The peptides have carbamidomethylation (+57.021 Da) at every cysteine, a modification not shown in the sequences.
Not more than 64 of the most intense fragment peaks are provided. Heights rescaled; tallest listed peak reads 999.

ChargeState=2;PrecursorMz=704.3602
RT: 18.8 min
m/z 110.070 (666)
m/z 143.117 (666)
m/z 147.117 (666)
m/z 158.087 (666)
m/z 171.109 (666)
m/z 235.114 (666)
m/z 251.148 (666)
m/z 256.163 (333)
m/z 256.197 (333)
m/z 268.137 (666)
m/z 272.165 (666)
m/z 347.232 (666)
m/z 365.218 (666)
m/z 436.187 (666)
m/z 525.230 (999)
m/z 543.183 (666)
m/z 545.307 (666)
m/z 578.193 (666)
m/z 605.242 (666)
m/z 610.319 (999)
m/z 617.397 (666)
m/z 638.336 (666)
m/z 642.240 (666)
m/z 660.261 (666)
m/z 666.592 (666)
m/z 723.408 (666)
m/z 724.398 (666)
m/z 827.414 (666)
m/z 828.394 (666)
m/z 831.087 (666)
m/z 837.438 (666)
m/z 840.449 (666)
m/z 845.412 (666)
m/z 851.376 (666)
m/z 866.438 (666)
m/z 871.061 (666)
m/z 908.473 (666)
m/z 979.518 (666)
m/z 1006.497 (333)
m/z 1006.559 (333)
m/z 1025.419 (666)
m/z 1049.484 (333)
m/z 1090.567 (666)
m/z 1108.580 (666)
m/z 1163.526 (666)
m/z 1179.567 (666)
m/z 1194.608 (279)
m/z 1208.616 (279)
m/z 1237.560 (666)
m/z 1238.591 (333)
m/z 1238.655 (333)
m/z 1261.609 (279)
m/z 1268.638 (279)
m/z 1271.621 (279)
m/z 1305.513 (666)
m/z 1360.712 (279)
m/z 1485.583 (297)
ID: AVEEAANISASFAK, probability 0.99
PTMs: none; Molecular formula: C61H98N16O22; Calculated monoisotopic mass: 1406.7042 Da; Bonds covered: 9 of 13; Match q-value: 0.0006; Order taken from the database: A1-V2, S9-S11, F12-A13
Fragment annotation: y(6) 610.319 | a(2) 143.117 | b(2) 171.109 | a(3) 272.165 | y(3) 365.218 | y(7) 723.408 | y(8) 837.438 | y(9) 908.473 | y(10) 979.518 | y(11)-H2O 1090.567 | y(11) 1108.580 | b(13) 1261.609

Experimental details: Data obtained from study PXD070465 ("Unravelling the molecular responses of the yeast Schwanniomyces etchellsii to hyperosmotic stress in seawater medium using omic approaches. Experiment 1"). Sample details: organism: Schwanniomyces etchellsii; strain: CECT 11406; material: yeast cells. Protease used: trypsin. The spectra were recorded on TripleTOF 6600+.